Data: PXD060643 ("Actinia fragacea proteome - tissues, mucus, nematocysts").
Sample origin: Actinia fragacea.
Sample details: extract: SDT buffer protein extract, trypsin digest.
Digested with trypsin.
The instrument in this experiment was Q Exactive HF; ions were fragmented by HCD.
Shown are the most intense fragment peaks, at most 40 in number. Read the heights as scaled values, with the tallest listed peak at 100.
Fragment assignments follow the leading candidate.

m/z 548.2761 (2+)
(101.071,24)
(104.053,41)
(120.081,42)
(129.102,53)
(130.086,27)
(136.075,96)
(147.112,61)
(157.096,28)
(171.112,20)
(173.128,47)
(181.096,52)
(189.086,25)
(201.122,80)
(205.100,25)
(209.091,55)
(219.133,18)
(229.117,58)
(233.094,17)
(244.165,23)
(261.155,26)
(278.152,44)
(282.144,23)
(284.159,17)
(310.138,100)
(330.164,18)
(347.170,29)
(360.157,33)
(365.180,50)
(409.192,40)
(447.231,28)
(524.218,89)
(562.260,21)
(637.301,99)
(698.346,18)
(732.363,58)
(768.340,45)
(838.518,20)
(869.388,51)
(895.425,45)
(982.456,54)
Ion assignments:
  147.11 y1
  261.16 y2
  447.23 y3
  562.26 y4
  732.36 y6
  895.43 y7
  982.46 y8
  201.12 b2
  129.10 y1-H2O
  130.09 y1-NH3
  173.13 a2
  136.08 Y immonium
Ranking:
1. ISYGLDWNK - 99%
Mods: none | Backbone bonds with an ion: 7 of 8 | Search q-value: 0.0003 | Source protein: Beta-hexosaminidase (LOC116287940, A0A6P8HD84) | Precursor neutral mass: 1094.538 Da | Cleavage: one end was not made by the enzyme | Stretches of unproven order: G4-L5